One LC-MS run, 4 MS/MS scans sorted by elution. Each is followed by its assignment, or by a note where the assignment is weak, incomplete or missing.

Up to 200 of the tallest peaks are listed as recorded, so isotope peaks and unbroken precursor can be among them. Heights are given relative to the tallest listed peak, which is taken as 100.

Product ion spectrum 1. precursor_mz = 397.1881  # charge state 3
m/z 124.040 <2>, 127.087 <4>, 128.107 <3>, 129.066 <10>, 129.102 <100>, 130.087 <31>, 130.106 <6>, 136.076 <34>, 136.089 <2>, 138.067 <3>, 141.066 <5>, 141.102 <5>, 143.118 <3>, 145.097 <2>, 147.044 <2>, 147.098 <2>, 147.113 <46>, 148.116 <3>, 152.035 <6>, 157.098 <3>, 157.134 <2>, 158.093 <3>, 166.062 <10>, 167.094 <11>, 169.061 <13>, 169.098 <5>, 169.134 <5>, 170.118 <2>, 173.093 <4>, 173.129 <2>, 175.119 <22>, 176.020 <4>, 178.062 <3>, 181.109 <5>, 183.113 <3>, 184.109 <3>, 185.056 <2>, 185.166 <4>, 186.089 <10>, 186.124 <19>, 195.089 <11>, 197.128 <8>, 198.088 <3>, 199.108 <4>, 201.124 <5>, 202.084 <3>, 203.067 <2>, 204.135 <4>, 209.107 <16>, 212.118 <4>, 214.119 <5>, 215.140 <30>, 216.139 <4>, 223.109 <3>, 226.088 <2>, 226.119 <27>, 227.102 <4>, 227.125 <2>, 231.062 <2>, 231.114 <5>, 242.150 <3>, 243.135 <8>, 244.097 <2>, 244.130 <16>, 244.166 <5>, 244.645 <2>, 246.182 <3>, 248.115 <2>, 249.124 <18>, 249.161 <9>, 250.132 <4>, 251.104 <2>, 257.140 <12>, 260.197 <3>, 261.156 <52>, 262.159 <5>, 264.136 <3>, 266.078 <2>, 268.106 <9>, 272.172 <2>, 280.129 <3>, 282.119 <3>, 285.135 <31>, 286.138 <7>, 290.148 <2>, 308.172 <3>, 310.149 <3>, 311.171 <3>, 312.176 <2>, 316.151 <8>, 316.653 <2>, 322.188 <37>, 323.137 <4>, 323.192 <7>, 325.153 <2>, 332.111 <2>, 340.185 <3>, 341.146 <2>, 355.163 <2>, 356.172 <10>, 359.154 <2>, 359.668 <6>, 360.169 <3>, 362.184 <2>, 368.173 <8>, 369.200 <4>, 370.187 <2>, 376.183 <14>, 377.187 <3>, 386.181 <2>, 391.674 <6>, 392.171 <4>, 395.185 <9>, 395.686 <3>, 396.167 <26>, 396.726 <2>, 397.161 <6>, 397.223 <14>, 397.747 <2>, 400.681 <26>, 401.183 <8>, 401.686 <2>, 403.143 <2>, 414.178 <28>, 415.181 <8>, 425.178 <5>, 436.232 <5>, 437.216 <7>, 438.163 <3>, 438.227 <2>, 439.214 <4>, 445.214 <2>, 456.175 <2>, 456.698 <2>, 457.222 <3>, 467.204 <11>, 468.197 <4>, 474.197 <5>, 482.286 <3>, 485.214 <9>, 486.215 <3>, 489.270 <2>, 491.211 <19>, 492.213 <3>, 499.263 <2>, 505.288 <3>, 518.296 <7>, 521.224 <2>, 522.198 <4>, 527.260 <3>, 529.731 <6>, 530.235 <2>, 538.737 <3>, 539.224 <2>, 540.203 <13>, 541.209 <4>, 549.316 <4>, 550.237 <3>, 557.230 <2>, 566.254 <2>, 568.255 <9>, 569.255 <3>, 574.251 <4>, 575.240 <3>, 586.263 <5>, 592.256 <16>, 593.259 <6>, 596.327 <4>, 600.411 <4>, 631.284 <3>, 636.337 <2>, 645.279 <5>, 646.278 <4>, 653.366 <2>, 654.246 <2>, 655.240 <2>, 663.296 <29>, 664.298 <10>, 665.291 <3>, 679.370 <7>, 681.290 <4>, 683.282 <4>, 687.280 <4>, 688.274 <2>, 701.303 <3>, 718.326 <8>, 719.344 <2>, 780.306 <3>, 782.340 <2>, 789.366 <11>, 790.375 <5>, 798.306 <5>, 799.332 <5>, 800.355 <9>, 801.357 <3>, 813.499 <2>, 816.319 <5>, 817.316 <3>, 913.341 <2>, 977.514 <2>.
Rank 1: LEFHATN[+0.9840]DNK
ID confidence: near certain, 99%
Calculated mass: 1188.5411 Da | Precursor mass error: +1.1 ppm | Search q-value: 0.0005
Peak labels: y1-H2O 129.102, y2 261.156, y1 147.113, y1-NH3 130.087, a2 215.140, y6 663.296, int. EFH 414.178, y7 2+ 400.681, int. EFH-H2O 396.167, y4 491.211, y5 592.256, y2-NH3 244.130, y3 376.183, y6 M+1 664.298, int. FHA 356.172, y7 800.355, int. EFHA 485.214, b2 243.135, int. EFH M+1 415.181, y7 2+ M+1 401.183, y1-H2O M+1 130.106, y9-H2O 2+ 529.731, y5 M+1 593.259, y7-H2O 2+ 391.674, int. HATN[+0.9840] 425.178, y6-H2O 645.279, y2 M+1 262.159, y6-H2O M+1 646.278, y5-H2O 574.251, y9 2+ 538.737, y3 M+1 377.187, b4 2+ 264.136, int. FHAT 457.222, y1 M+1 148.116, y7 M+1 801.357, y4 M+1 492.213, int. EFHA M+1 486.215, b4 527.260, y7 2+ M+2 401.686, int. ATN[+0.9840]D 403.143, y9-H2O 2+ M+1 530.235, y3-NH3 359.154, y7-H2O 782.340, int. TN[+0.9840]D 332.111

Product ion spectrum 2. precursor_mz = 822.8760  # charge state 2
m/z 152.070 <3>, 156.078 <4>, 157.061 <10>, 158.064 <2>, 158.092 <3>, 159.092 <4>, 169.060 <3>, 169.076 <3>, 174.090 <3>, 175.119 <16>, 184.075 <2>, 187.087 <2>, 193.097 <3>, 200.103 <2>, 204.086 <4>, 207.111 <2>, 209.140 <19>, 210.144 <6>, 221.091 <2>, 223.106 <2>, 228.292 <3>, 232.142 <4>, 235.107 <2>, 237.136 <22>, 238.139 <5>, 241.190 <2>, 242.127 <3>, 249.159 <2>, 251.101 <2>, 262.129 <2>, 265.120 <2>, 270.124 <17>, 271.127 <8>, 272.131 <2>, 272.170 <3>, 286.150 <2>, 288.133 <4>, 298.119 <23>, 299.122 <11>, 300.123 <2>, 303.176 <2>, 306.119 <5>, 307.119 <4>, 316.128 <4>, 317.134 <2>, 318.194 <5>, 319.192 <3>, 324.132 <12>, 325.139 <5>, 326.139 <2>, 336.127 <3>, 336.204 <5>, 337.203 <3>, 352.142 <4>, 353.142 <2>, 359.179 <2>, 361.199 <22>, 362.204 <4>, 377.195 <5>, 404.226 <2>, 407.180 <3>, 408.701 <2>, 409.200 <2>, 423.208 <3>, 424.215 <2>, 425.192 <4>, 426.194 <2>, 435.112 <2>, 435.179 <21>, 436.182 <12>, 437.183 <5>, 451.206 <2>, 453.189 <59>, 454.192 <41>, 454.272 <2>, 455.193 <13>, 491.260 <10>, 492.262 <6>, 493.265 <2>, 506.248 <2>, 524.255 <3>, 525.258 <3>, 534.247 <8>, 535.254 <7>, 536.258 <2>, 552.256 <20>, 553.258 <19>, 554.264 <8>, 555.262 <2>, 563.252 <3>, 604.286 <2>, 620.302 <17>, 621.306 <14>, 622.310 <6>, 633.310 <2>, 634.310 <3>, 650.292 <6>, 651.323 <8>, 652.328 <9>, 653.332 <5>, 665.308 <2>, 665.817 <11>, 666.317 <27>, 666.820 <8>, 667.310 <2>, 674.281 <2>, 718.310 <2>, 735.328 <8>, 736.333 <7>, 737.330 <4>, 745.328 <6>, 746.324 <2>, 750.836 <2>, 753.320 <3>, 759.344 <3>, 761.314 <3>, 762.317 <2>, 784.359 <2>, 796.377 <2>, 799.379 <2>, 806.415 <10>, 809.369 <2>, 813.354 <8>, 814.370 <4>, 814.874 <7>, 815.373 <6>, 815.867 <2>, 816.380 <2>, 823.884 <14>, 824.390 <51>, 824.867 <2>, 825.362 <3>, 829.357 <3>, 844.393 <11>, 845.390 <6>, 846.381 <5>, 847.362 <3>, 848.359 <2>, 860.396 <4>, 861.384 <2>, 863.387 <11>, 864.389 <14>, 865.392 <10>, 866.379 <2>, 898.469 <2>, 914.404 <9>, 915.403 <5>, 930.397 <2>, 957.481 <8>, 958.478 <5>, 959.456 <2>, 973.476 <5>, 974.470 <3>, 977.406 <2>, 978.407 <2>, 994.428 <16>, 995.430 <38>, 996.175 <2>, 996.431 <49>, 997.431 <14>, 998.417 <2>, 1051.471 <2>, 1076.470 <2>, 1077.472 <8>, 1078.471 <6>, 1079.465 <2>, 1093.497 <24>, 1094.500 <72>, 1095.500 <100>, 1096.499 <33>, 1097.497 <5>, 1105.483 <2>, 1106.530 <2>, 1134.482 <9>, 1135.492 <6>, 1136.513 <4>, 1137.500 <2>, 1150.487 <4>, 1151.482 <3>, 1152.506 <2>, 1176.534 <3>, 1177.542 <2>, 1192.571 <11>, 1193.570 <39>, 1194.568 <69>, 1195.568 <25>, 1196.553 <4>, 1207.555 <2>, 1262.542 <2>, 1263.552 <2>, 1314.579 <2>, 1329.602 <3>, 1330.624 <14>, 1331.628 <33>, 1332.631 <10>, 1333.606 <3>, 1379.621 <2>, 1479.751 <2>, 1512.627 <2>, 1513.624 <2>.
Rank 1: [+42.0106]-SWHVVMQDESTQR
ID confidence: likely, 75%
Peak labels: b3 453.189, y9 1093.497, b2-H2O 298.119, b3-H2O 435.179, b4 552.256, y5 620.302, y8 994.428, y1 175.119, y5 M+1 621.306, b3-H2O M+1 436.182, y10 1192.571, y7 863.387, b2-H2O M+1 299.122, y4 491.260, b5 651.323, y6 735.328, b4-H2O 534.247, prec-NH3 2+ M+1 814.874, y6 M+1 736.333, prec-NH3 2+ M+2 815.373, y4 M+1 492.262, y5 M+2 622.310, int. HVV 336.204, b3-H2O M+2 437.183, imm W 159.092, prec-NH3 2+ 814.370, y6 M+2 737.330, b2 316.128, a3 425.192, a2 288.133, y1-NH3 158.092, b2-H2O M+2 300.123, b5-H2O 633.310, y8-NH3 M+1 978.407, y2-NH3 286.150, y4 M+2 493.265, y9-NH3 1076.470, y8-NH3 977.406, b2 M+1 317.134, y6-NH3 718.310, a3 M+1 426.194, y11 2+ 665.308, y3 404.226, y2 303.176

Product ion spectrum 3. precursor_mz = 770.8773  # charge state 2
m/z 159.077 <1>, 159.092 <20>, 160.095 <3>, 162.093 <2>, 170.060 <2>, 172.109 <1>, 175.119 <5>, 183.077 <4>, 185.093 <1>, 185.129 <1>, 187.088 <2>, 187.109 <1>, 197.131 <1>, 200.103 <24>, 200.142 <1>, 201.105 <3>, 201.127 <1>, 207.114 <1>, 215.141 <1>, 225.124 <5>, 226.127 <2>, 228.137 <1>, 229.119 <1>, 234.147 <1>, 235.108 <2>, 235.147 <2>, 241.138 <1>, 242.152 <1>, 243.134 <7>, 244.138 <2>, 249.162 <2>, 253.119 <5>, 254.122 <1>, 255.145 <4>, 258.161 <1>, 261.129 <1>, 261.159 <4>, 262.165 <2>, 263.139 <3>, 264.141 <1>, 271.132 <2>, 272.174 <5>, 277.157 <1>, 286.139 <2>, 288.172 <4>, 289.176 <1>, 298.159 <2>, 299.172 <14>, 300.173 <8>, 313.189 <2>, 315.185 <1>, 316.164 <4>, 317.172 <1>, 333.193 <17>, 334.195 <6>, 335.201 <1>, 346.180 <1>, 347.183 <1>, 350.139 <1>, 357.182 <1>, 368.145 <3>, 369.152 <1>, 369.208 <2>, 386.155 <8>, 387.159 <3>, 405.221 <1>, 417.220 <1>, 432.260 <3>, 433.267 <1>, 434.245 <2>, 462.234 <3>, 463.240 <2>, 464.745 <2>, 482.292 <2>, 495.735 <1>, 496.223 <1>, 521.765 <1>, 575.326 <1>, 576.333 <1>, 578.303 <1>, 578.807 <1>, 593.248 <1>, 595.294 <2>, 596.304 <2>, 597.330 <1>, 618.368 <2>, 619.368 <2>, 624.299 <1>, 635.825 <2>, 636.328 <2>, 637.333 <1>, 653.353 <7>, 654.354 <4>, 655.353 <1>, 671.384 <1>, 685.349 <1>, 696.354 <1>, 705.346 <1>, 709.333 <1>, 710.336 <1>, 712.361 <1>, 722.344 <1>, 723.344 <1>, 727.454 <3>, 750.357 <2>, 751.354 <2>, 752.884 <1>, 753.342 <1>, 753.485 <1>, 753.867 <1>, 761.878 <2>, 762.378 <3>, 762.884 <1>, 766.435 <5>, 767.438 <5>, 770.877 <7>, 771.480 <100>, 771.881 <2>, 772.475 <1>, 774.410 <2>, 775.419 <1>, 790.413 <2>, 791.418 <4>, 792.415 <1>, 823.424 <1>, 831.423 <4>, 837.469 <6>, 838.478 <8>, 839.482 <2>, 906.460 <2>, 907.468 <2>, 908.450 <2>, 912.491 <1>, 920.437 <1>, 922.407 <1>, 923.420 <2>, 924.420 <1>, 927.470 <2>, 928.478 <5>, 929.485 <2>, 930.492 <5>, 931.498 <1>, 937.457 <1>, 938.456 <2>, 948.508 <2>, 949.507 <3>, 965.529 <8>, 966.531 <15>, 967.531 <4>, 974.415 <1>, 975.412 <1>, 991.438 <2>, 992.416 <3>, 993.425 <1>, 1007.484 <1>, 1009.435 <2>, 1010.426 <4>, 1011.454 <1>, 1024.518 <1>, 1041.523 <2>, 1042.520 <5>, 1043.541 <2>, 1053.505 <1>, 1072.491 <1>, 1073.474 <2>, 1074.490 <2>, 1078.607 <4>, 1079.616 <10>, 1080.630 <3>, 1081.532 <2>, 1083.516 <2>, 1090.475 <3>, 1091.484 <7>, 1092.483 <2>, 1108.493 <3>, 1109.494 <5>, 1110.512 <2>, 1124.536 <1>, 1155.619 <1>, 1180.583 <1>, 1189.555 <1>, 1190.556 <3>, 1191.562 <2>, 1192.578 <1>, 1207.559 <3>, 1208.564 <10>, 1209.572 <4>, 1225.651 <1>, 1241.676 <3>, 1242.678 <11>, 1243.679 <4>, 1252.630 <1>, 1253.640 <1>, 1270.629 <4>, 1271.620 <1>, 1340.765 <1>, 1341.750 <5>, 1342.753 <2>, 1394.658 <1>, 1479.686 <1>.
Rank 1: [+43.0058]-EVDINHGDSVVWK
ID confidence: likely, 80%
Peak labels: imm W 159.092, y2 333.193, b11 1208.564, prec 2+ 770.877, b10-H2O 1091.484, y2 M+1 334.195, b10 1109.494, b9 1010.426, b11 M+1 1209.572, y2-NH3 316.164, b9-H2O 992.416, y3 432.260, prec-NH3 2+ 762.378, imm W M+1 160.095, b11-H2O 1190.556, y7 790.413, prec-H2O 2+ 761.878, b10-H2O M+1 1092.483, y9 1041.523, y8 927.470, b11-H2O M+1 1191.562, y5 618.368, prec-NH3 2+ M+1 762.884, y2-H2O 315.185, y3 M+1 433.267, b9-H2O M+1 993.425, b12 1394.658, y2 M+2 335.201

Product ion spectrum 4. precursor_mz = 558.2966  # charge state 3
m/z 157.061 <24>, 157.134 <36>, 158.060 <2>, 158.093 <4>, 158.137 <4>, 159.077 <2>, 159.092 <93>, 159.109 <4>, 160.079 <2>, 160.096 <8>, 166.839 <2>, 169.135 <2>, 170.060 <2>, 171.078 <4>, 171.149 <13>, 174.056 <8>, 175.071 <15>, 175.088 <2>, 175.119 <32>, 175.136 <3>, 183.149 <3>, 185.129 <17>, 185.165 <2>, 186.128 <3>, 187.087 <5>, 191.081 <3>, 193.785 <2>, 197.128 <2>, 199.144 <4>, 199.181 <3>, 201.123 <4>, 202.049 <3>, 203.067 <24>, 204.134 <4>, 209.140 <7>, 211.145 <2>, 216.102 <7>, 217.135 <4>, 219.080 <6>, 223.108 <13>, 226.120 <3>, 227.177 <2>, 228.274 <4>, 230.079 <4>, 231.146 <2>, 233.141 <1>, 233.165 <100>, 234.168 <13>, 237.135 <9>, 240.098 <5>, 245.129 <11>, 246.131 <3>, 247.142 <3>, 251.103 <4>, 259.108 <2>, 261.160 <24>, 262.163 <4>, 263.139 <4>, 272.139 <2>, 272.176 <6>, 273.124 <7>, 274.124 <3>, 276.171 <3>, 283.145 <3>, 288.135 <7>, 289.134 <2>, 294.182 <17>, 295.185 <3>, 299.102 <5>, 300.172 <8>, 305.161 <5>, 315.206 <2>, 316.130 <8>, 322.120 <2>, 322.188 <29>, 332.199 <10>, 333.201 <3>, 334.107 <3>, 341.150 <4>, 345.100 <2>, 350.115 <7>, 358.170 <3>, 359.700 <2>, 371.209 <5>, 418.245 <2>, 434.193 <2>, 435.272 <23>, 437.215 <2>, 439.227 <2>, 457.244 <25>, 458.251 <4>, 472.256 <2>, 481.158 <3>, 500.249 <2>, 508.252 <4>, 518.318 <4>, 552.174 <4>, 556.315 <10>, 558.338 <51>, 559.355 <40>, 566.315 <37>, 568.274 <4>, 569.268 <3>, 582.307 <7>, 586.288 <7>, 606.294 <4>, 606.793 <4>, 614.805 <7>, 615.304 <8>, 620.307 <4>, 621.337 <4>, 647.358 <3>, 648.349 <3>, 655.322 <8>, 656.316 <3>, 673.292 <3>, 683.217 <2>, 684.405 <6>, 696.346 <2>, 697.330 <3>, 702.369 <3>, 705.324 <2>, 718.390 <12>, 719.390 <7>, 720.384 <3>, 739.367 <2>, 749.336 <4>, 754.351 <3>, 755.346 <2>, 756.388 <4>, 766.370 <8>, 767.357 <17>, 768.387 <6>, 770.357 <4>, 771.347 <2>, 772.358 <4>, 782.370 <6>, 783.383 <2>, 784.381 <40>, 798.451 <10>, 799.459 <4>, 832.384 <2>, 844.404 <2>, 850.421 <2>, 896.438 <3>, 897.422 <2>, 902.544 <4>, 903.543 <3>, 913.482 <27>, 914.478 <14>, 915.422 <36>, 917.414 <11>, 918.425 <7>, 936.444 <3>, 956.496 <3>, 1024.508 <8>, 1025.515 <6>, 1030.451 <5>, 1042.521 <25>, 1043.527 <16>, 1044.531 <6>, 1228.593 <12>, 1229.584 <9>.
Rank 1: FIALWEN[+0.9840]NKVYFK
ID confidence: very likely, 95%
Calculated mass: 1671.8661 Da | Precursor mass error: +1.1 ppm | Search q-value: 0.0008
Peak labels: a2 233.165, imm W 159.092, y7 913.482, y3 457.244, y8 1042.521, b2 261.160, y2 294.182, y8 M+1 1043.527, y7 M+1 914.478, a2 M+1 234.168, y9 1228.593, b3 332.199, y6 798.451, y4 556.315, imm W M+1 160.096, y9 2+ M+1 615.304, y8-H2O 1024.508, y9 2+ 614.805, y5 684.405, y8-H2O M+1 1025.515, y8 M+2 1044.531, int. ALW 371.209, b2 M+1 262.163, y3 M+1 458.251, y9-NH3 2+ M+1 606.793, y9-NH3 2+ 606.294, y6 M+1 799.459, y7-NH3 896.438, y2-H2O 276.171, b3 M+1 333.201, y2 M+1 295.185, int. N[+0.9840]NK 358.170, int. ALWE 500.249

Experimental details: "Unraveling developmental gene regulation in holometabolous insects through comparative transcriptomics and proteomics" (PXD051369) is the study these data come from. Organism(s): Bombyx mori. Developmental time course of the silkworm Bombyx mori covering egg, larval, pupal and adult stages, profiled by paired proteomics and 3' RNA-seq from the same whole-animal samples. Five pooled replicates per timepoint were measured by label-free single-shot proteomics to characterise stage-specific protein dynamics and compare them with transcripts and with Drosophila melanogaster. The sample: material: whole animal; time: egg, freshly laid (white); stage: egg. Proteins were digested with trypsin. The peptide ions were fragmented by HCD; the mass spectrometer was Orbitrap Exploris 480.